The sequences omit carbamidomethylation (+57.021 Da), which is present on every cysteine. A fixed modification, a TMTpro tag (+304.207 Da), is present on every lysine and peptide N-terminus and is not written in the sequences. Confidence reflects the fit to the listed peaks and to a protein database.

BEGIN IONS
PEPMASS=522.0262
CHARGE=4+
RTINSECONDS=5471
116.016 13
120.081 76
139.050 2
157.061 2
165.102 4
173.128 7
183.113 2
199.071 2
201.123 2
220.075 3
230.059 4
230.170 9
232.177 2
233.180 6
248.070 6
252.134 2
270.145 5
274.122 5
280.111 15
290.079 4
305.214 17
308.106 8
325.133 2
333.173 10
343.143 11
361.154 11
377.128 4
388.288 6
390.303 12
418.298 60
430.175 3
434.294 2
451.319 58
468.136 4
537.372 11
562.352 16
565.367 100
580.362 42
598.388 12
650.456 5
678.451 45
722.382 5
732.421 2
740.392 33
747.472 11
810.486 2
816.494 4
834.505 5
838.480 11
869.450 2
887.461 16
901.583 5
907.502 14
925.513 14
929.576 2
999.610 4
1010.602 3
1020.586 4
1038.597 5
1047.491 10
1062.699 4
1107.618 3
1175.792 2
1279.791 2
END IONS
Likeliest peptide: LFLCSICFCEK (confidence 99%)
Chemical formula: C81[13C]14H151N17[15N]4O24S3
Monoisotopic mass: 2084.0754 Da
Bond coverage: 10 of 10
Precursor neutral mass: 2084.076 Da
Residues whose order the peaks leave open: none
Peak annotations: 451.319 = y1 | 580.362 = y2 | 740.392 = y3 | 887.461 = y4 | 1047.491 = y5 | 418.298 = b1 | 565.367 = b2 | 678.451 = b3 | 838.480 = b4 | 925.513 = b5 | 1038.597 = b6 | 434.294 = y1-NH3 | 562.352 = y2-H2O | 722.382 = y3-H2O | 869.450 = y4-H2O | 907.502 = b5-H2O | 1020.586 = b6-H2O | 390.303 = a1 | 537.372 = a2 | 650.456 = a3 | 810.486 = a4 | 1010.602 = a6 | 173.128 = int. SI-CO | 183.113 = int. SI-H2O | 201.123 = int. SI | 220.075 = int. CS-CO | 230.059 = int. CS-H2O | 248.070 = int. CS | 274.122 = int. LC | 280.111 = int. CF-CO | 290.079 = int. CE | 308.106 = int. CF | 343.143 = int. LCS-H2O | 361.154 = int. LCS | 468.136 = int. CFC | 120.081 = Imm-F | 305.214 = intact tag

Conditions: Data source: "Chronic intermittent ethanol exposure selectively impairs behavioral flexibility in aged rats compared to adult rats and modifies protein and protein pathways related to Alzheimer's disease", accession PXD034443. Sample from Rattus norvegicus. Digestion: trypsin. Instrument: Q Exactive HF.